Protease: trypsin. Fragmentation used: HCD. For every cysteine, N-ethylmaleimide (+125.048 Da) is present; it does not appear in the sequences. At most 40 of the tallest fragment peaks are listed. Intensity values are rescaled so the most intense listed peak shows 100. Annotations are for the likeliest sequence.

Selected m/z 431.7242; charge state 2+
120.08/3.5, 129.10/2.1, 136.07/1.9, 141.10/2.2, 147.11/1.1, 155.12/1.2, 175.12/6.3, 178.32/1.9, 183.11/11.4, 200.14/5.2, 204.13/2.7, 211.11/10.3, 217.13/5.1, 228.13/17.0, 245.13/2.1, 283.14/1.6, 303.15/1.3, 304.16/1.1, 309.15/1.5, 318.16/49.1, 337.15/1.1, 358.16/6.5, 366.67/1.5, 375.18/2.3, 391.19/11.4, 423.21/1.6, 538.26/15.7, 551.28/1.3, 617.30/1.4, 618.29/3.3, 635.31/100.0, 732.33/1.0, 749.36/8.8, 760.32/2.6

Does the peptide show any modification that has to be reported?
No, there is none to report.

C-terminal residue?
Arginine, written R.

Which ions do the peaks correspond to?
175.12 -> y1 +R, 304.16 -> y2 +E, 391.19 -> y3 +S, 538.26 -> y4 +F, 635.31 -> y5 +P, 318.16 -> y5++, 749.36 -> y6 +N, 375.18 -> y6++, 228.13 -> b2 +IN, 617.30 -> y5-H2O, 618.29 -> y5-NH3, 309.15 -> y5-H2O++, 732.33 -> y6-NH3, 366.67 -> y6-NH3++, 211.11 -> b2-NH3, 200.14 -> a2, 423.21 -> parent-NH3++, 217.13 -> int. PF-CO, 245.13 -> int. PF, 120.08 -> immonium F

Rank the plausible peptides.
#1 INPFSER: 99%

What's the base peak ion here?
The peak at m/z 635.31 comes from y5, that is, the last 5 residues (PFSER), charge 1+.